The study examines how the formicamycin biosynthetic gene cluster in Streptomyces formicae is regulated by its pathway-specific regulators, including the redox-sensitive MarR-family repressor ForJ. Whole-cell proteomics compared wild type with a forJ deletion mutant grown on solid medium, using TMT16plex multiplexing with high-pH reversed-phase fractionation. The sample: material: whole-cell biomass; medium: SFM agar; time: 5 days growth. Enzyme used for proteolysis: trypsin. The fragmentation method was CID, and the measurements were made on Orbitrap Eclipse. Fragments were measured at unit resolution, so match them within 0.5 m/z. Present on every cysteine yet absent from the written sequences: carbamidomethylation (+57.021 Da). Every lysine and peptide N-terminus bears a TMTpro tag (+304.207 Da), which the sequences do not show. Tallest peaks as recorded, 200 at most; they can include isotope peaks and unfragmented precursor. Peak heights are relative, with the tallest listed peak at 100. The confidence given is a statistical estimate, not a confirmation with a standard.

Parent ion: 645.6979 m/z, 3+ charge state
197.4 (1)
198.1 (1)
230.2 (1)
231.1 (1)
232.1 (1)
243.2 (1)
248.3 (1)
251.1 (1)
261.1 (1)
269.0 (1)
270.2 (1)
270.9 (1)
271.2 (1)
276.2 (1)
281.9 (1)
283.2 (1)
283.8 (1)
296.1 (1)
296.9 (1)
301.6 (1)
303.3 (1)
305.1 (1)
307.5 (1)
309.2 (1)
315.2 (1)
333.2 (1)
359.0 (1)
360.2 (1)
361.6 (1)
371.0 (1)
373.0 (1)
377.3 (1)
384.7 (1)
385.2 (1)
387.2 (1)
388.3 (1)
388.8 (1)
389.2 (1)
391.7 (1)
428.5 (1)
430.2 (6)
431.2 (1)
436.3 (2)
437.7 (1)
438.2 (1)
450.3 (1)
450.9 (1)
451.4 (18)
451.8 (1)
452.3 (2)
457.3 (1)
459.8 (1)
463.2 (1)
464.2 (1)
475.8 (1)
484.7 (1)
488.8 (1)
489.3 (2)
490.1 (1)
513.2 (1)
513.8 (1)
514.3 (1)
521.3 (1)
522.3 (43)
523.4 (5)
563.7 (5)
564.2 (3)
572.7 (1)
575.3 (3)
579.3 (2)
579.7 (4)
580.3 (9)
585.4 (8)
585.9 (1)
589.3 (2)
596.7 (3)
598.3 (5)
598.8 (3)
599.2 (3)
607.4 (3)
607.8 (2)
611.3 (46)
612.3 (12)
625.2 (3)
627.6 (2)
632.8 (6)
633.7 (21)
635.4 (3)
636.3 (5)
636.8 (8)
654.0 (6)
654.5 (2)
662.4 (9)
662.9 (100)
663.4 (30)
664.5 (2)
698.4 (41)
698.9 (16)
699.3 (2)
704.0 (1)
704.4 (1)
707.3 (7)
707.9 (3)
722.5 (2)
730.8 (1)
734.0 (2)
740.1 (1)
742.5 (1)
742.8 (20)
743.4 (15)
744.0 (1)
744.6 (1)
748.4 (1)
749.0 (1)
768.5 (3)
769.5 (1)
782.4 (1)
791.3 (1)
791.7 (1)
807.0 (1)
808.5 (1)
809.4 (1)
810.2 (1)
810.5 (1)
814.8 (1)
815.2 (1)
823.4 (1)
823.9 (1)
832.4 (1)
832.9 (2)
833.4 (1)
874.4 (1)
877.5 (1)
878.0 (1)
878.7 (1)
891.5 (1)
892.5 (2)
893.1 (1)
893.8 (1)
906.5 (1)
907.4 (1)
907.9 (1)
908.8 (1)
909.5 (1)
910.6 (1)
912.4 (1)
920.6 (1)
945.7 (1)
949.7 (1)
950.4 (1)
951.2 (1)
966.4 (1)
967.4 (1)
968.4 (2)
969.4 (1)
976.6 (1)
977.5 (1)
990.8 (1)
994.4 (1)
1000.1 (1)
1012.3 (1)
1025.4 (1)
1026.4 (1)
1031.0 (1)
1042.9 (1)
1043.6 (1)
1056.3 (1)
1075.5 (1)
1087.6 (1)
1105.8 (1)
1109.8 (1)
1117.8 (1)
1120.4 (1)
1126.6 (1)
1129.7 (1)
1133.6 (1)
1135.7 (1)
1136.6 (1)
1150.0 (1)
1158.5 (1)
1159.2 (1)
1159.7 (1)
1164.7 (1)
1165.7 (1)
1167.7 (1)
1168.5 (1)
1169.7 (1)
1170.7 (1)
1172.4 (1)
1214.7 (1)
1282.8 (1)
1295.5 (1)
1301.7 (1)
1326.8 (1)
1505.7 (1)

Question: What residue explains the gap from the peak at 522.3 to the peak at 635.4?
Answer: The spacing comes out at 113.1. That corresponds to leucine or isoleucine (L/I), residue mass 113.1.

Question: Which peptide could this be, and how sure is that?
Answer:
- SAFATWGTSSLAK 99%

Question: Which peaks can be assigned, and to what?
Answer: y10(2+) at 662.9, y2 at 522.3, b11-H2O(2+) at 698.4, b12(2+) at 742.8, y1 at 451.4, b11(2+) at 707.3, b8(2+) at 563.7, y2+i at 523.4, b9-H2O(2+) at 598.3, b9(2+) at 607.4, y3 at 635.4, y4 at 722.5, b6 at 968.4, b6+i at 969.4

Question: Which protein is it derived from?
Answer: methylmalonate-semialdehyde dehydrogenase (CoA acylating) (KY5_2882c, A0A291Q7Y1), residues 53 to 65.